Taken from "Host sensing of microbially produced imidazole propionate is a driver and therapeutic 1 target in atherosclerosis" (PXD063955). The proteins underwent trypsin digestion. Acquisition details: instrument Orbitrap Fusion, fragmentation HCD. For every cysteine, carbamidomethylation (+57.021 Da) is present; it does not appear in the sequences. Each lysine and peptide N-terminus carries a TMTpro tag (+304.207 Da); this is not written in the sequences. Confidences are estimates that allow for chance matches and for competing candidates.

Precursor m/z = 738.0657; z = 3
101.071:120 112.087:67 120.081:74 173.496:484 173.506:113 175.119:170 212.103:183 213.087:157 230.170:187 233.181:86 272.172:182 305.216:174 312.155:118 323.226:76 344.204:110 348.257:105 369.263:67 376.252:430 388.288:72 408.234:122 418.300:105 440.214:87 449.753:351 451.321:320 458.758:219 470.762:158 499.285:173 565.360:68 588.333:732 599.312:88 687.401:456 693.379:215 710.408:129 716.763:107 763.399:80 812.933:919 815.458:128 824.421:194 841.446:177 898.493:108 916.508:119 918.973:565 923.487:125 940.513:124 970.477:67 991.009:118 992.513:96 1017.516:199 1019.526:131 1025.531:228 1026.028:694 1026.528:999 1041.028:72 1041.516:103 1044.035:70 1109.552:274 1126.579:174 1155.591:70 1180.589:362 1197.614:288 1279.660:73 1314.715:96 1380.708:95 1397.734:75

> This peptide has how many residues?
Length: 18 residues.

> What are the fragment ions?
y1 at 175.119, y2 at 272.172, y6 at 710.408, y7 at 841.446, y8 at 940.513, y8++ at 470.762, y10 at 1126.579, y11 at 1197.614, y11++ at 599.312, y13 at 1397.734, y14++ at 763.399, y15++ at 812.933, y17++ at 918.973, b1 at 376.252, b3 at 588.333, b4 at 687.401, b5 at 815.458, b6 at 916.508, y6-NH3 at 693.379, y7-NH3 at 824.421, y8-NH3 at 923.487, y10-NH3 at 1109.552, y11-NH3 at 1180.589, y12-NH3 at 1279.660, y13-NH3 at 1380.708, b6-H2O at 898.493, a1 at 348.257, int. PD at 213.087, int. PDV at 312.155, int. PDVQ at 440.214, Imm-Q at 101.071, Imm-R-NH3 at 112.087, intact tag at 305.216

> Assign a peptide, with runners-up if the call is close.
APDVQTVAGEVMGPQRPR
Estimated probability: 0.99

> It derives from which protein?
WD repeat-containing protein 44 (Wdr44, Q6NVE8), residues 326 to 343.

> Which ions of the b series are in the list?
b1, b3, b4, b5 and b6.

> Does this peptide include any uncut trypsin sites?
No.

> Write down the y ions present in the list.
y1, y2, y6, y7, y8, y10, y11, y13, y14, y15 and y17.